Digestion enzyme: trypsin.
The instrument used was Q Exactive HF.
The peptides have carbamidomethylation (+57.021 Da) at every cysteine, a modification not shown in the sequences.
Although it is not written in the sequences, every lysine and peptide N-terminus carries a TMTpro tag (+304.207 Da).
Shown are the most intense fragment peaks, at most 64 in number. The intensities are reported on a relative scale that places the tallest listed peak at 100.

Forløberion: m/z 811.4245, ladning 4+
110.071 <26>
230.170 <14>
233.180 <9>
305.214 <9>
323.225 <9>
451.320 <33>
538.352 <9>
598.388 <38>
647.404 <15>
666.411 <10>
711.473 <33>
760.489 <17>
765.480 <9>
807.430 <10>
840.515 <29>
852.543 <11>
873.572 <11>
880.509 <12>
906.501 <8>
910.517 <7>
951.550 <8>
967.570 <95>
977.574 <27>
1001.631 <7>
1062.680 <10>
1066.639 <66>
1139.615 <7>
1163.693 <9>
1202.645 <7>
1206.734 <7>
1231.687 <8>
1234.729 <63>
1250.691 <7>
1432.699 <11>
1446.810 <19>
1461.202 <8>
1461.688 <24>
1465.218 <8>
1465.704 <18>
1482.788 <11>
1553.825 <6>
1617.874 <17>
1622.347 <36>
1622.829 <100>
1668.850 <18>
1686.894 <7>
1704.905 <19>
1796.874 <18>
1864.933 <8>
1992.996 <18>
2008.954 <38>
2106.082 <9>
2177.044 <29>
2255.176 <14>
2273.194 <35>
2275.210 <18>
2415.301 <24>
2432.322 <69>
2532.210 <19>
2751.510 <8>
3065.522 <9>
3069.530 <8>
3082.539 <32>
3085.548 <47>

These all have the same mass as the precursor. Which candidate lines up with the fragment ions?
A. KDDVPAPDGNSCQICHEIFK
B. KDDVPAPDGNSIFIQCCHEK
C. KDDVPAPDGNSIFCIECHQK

Answer: A
In terms of matched b and y ions, the counts are 21 for A, 12 for B and 12 for C.

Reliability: 99%
Annotation: y1 451.320 | y2 598.388 | y3 711.473 | y4 840.515 | y5 977.574 | y7 1250.691 | y12 1796.874 | y14 2008.954 | y16 2177.044 | b2 852.543 | b3 967.570 | b4 1066.639 | b5 1163.693 | b6 1234.729 | b8 1446.810 | b10 1617.874 | b11 1704.905 | b12 1864.933 | b13 1992.996 | b14 2106.082 | b17 2532.210 | b11-H2O 1686.894 | a6 1206.734 | imm(H) 110.071 | intact tag 305.214